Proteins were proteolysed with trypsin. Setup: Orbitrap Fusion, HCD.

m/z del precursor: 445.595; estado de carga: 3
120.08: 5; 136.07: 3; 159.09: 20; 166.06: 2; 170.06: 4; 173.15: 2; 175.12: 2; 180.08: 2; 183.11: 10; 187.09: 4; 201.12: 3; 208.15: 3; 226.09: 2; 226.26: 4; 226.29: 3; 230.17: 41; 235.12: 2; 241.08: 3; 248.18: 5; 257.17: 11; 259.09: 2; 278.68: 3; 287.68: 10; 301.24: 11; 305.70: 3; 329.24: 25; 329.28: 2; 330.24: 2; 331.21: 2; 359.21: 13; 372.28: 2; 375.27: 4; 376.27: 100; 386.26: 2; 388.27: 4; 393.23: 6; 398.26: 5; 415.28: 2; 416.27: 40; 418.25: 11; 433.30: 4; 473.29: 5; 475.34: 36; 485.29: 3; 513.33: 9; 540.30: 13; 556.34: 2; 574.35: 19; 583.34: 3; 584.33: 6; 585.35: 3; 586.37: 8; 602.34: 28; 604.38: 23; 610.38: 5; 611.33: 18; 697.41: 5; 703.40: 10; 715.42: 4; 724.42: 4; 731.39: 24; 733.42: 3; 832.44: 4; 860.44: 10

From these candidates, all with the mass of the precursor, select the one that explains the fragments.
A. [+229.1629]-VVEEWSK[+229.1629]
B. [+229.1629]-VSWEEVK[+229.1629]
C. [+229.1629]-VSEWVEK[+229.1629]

Chosen: B ([+229.1629]-VSWEEVK[+229.1629]). b and y ions with a match: 2 for A, 8 for B and 5 for C.

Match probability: 99%
Peaks accounted for: 376.27 [y1], 475.34 [y2], 604.38 [y3], 329.24 [b1], 416.27 [b2], 602.34 [b3], 731.39 [b4], 860.44 [b5], 586.37 [y3-H2O], 715.42 [y4-H2O], 398.26 [b2-H2O], 584.33 [b3-H2O], 301.24 [a1], 388.27 [a2], 574.35 [a3], 703.40 [a4], 832.44 [a5], 241.08 [internal-EE-H2O], 259.09 [internal-EE], 159.09 [immonium W], 230.17 [cleaved tag]